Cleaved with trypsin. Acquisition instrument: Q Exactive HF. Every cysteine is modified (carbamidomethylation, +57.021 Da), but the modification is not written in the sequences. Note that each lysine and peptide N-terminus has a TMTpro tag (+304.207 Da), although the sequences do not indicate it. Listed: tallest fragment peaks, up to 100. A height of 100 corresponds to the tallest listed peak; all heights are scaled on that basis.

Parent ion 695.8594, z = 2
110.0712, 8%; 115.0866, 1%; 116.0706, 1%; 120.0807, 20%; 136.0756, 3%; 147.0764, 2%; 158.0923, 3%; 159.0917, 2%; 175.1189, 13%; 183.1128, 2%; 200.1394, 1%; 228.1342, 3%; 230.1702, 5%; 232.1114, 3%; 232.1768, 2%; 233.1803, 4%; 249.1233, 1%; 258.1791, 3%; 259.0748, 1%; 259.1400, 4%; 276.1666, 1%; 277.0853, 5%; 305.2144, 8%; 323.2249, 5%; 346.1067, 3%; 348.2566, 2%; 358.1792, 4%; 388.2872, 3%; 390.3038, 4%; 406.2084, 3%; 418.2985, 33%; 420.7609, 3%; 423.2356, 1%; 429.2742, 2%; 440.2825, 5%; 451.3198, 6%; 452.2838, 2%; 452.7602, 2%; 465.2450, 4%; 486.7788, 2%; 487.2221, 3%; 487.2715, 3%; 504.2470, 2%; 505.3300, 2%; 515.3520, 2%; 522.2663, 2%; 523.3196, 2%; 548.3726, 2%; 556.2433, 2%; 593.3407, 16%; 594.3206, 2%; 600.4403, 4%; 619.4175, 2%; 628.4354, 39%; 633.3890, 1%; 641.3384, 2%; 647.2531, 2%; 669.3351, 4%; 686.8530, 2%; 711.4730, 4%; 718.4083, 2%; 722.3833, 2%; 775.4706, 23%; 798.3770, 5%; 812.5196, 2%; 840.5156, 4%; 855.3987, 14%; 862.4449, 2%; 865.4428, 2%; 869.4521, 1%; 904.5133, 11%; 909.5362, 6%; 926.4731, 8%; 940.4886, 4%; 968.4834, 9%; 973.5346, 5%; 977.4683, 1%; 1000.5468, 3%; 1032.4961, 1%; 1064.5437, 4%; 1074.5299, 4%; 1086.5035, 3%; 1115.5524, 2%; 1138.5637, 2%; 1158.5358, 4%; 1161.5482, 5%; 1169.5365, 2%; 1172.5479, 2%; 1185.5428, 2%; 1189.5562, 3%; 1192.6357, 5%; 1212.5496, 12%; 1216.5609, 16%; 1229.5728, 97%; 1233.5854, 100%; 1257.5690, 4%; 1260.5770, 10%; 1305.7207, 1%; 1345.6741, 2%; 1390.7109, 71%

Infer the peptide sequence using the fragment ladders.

Precursor record: m/z 695.8594 | charge 2+ | neutral mass 1389.704 Da.

The y series is read from the C-terminus and starts from water plus a proton (19.018):
y1 175.1189: +156.1011 = R
y2 276.1666: +101.0477 = T
y3 423.2356: +147.0690 = F
y5 593.3407: +170.1051 = a gap that could be A + V, or G + L/I
y6 722.3833: +129.0426 = E
y7 869.4521: +147.0688 = F
y8 926.4731: +57.0210 = G
Last y ion to MH+: 464.24 = C(+57.02) with the terminal +304.21

The b ions, taken from the N-terminus, build up from a proton (1.007):
b1 465.2450: +464.2377 = C(+57.02) with the terminal +304.21
b2 522.2663: +57.0213 = G
b3 669.3351: +147.0688 = F
b4 798.3770: +129.0419 = E
b5 855.3987: +57.0217 = G
b6 968.4834: +113.0847 = L/I
b7 1115.5524: +147.0690 = F
Delta (MH+ - H2O - last b): 257.15 = a gap that could be R + T

It matches CGFEGLFTR, which is 1389.704 Da by calculation. These steps cannot tell L from I.

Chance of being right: 99%
Annotated peaks: 175.1189 y(1)+ +R, 276.1666 y(2)+ +T, 423.2356 y(3)+ +F, 593.3407 y(5)+ +GL, 722.3833 y(6)+ +E, 869.4521 y(7)+ +F, 926.4731 y(8)+ +G, 465.2450 b(1)+ +C, 522.2663 b(2)+ +G, 669.3351 b(3)+ +F, 798.3770 b(4)+ +E, 855.3987 b(5)+ +G, 968.4834 b(6)+ +L, 1115.5524 b(7)+ +F, 158.0923 y(1)-NH3+, 259.1400 y(2)-NH3+, 406.2084 y(3)-NH3+, 641.3384 a(3)+, 940.4886 a(6)+, 686.8530 parent-H2O++, 1390.7109 parent+, 120.0807 immonium F, 305.2144 whole tag